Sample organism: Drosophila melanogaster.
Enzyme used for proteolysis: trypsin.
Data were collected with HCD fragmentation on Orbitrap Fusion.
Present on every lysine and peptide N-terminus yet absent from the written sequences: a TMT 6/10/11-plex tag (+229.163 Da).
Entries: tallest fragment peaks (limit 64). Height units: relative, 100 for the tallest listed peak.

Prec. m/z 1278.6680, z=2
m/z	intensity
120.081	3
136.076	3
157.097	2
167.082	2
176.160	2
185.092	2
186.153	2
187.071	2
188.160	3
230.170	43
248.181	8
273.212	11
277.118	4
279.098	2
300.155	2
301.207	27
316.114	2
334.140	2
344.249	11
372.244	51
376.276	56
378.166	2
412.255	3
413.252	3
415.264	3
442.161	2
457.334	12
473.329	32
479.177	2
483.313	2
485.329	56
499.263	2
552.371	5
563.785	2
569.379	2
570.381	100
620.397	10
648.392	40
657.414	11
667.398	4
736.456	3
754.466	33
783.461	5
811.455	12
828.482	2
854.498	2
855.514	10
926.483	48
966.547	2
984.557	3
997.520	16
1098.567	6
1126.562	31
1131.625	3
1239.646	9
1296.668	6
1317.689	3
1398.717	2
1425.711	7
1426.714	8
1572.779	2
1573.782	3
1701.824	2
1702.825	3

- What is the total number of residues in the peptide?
  Residue count: 19.

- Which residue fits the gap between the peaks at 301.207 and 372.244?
  Observed difference: 71.037. Matching residue: alanine (A). Residue mass: 71.037.

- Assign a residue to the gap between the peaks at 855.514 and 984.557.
  They sit 129.043 apart, and that matches glutamate (E) (residue mass 129.043).

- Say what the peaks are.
  376.276 -> y(1); 473.329 -> y(2); 570.381 -> y(3); 657.414 -> y(4); 754.466 -> y(5); 855.514 -> y(6); 984.557 -> y(7); 1131.625 -> y(8); 1317.689 -> y(10); 301.207 -> b(1); 372.244 -> b(2); 485.329 -> b(3); 648.392 -> b(4); 811.455 -> b(5); 926.483 -> b(6); 997.520 -> b(7); 1126.562 -> b(8); 1239.646 -> b(9); 1296.668 -> b(10); 1425.711 -> b(11); 1572.779 -> b(12); 1701.824 -> b(13); 552.371 -> y(3)-H2O; 736.456 -> y(5)-H2O; 966.547 -> y(7)-H2O; 273.212 -> a(1); 344.249 -> a(2); 457.334 -> a(3); 620.397 -> a(4); 783.461 -> a(5); 1098.567 -> a(8); 157.097 -> int. PS-CO; 167.082 -> int. PS-H2O; 185.092 -> int. PS; 187.071 -> int. DA; 277.118 -> int. EF; 279.098 -> int. YD; 300.155 -> int. ELG; 316.114 -> int. DAE; 334.140 -> int. GEF; 378.166 -> int. FET; 442.161 -> int. YYD; 479.177 -> int. YDAE; 120.081 -> imm. F; 136.076 -> imm. Y; 230.170 -> whole tag; 1426.714 -> b(11) iso1; 1573.782 -> b(12) iso1; 1702.825 -> b(13) iso1

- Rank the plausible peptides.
  AALYYDAELGEFETPSPPK (confidence 99%)

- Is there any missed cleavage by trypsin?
  It has none.

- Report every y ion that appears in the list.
  y1, y2, y3, y4, y5, y6, y7, y8 and y10.